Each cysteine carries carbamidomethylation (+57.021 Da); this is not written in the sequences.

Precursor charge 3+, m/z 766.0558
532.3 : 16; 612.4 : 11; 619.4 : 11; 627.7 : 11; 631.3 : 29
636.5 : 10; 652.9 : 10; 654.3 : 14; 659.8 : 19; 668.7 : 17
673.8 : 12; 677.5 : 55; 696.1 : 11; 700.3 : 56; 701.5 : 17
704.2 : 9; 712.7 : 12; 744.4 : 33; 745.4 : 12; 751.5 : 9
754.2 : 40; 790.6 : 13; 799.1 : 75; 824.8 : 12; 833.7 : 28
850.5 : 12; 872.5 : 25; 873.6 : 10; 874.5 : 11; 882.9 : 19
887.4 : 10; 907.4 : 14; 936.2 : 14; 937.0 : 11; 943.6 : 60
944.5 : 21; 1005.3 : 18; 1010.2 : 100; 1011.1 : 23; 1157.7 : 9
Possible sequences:
1. NDDKNLPTNQNVAQLVEDLR (highly likely, 90%)
Modifications: none | Theoretical neutral mass: 2295.1455 Da | Precursor mass error: +0.0 ppm | Neutral mass: 2295.146 Da
Annotated peaks: 799.1 y(14)(2+), 943.6 y(8), 700.3 b(6), 677.5 b(12)(2+), 744.4 y(6), 631.3 y(5), 833.7 b(15)(2+), 872.5 y(7), 944.5 y(8)+i, 882.9 b(16)(2+), 1005.3 b(18)(2+), 701.5 b(6)+i, 532.3 y(4), 745.4 y(6)+i, 627.7 b(11)(2+), 873.6 y(7)+i

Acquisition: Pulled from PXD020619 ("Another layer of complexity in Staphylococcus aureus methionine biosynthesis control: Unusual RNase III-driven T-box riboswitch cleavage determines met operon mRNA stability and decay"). The material is from Staphylococcus aureus subsp. aureus str. Newman. Digested with trypsin. Fragmented by CID. Low-resolution MS/MS; allow 0.5 m/z on fragment masses.